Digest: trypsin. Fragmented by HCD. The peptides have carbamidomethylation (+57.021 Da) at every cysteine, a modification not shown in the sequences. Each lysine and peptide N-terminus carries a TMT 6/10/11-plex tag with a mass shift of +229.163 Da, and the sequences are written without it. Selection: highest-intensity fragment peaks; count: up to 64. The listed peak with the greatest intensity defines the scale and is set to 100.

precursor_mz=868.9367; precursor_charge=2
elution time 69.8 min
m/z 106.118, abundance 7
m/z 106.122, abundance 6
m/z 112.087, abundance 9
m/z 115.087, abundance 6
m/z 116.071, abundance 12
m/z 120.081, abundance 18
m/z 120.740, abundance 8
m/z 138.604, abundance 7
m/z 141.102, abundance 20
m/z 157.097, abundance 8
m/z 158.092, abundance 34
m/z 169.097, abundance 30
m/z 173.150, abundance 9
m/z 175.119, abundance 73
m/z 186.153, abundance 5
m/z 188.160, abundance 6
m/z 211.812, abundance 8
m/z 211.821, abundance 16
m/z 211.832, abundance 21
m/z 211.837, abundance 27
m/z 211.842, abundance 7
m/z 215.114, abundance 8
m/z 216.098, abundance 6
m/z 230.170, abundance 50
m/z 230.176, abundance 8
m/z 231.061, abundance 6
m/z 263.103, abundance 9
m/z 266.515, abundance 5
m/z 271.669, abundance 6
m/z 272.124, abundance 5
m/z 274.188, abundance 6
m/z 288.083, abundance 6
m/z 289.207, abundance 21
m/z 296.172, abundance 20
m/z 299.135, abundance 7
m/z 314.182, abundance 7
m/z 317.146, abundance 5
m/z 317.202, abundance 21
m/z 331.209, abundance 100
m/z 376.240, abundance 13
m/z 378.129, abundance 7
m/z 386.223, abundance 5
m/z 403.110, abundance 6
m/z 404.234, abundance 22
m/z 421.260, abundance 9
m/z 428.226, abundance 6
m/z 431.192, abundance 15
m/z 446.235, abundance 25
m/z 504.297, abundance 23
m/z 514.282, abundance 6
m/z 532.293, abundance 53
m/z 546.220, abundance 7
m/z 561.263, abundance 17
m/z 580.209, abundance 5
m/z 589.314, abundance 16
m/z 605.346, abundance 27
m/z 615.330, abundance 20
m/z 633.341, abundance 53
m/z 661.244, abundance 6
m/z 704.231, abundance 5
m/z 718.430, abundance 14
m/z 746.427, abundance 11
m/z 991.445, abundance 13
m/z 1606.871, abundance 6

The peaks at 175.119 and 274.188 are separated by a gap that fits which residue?
gap=99.069; residue=valine (V); residue mass=99.068

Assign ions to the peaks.
175.119 y1 +R, 274.188 y2 +V, 331.209 y3 +G, 446.235 y4 +D, 561.263 y5 +D, 991.445 y9, 317.202 b1 +S, 404.234 b2 +S, 532.293 b3 +Q, 633.341 b4 +T, 746.427 b5 +I, 158.092 y1-NH3, 314.182 y3-NH3, 428.226 y4-H2O, 386.223 b2-H2O, 514.282 b3-H2O, 615.330 b4-H2O, 289.207 a1, 376.240 a2, 504.297 a3, 605.346 a4, 718.430 a5, 141.102 PA-CO internal, 157.097 GV internal, 169.097 PA internal, 216.098 SQ internal, 231.061 DD internal, 263.103 FD internal, 272.124 DGV internal, 288.083 DDG internal, 299.135 SQT-H2O internal, 317.146 SQT internal, 378.129 FDD internal, 403.110 DDDG internal, 431.192 PAFD internal, 546.220 PAFDD internal, 661.244 PAFDDD internal, 112.087 imm(R-NH3), 120.081 imm(F), 230.170 intact tag

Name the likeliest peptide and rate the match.
1. SSQTIPAFDDDGVR | confident